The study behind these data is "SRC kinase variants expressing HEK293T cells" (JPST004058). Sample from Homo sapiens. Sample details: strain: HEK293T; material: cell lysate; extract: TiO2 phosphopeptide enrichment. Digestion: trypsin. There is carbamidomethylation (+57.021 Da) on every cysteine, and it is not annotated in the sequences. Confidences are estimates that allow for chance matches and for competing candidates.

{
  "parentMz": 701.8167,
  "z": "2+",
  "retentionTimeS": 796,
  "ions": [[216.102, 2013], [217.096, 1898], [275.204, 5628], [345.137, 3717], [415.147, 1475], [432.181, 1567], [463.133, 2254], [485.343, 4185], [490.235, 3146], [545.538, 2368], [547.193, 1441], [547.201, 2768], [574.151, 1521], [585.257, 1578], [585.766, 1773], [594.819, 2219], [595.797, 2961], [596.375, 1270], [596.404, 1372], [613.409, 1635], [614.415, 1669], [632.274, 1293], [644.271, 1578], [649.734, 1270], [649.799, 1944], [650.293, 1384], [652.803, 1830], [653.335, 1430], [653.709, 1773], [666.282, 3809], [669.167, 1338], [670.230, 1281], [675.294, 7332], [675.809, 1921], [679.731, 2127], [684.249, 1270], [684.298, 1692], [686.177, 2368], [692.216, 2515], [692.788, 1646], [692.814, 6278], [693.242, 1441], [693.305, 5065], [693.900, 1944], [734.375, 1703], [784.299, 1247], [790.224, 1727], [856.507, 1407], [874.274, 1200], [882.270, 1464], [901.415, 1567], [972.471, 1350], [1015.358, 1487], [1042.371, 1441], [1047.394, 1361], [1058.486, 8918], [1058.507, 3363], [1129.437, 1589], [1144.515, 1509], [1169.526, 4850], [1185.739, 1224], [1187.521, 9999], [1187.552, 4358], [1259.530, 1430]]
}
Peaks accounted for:
275.204 → y2 +KK
485.343 → y4 +PI
613.409 → y5 +Q
1058.486 → y8 +SDY(ph)
1187.521 → y9 +E
216.102 → b2 +SQ
345.137 → b3 +E
432.181 → b4 +S
547.201 → b5 +D
790.224 → b6 +Y(ph)
1015.358 → b8 +QP
596.375 → y5-NH3
1169.526 → y9-H2O
585.257 → y9-H2O++
585.766 → y9-NH3++
649.799 → y10-NH3++
415.147 → b4-NH3
692.814 → parent-H2O++
693.305 → parent-NH3++
574.151 → int. SDY(ph)Q
Possible sequences:
1) SQESDY(ph)QPIKK | 99%
Formula: C57H92N15O24P | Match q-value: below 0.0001 | Organism: Homo sapiens | Measured neutral mass: 1401.619 Da